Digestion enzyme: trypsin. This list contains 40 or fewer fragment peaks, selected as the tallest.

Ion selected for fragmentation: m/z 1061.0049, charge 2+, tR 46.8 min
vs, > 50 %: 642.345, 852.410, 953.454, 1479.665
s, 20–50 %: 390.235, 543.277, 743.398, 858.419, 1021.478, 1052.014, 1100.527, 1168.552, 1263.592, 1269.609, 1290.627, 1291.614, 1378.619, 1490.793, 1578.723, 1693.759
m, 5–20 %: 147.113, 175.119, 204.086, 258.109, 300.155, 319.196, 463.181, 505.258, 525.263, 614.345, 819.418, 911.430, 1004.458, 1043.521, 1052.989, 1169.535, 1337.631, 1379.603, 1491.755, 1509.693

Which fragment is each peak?
147.113 = y1; 319.196 = y3; 390.235 = y4; 505.258 = y5; 852.410 = y8; 953.454 = y9; 1100.527 = y10; 1263.592 = y11; 1378.619 = y12; 1479.665 = y13; 1578.723 = y14; 1693.759 = y15; 911.430 = y16^2+; 1004.458 = y18^2+; 300.155 = b3; 543.277 = b5; 642.345 = b6; 743.398 = b7; 858.419 = b8; 1021.478 = b9; 1168.552 = b10; 1269.609 = b11; 525.263 = b5-H2O; 463.181 = internal PSYD

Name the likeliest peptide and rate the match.
LGEKDVTDYFTPSYDATAK
How sure: 0.99

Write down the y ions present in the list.
y1, y3, y4, y5, y8, y9, y10, y11, y12, y13, y14, y15, y16 and y18.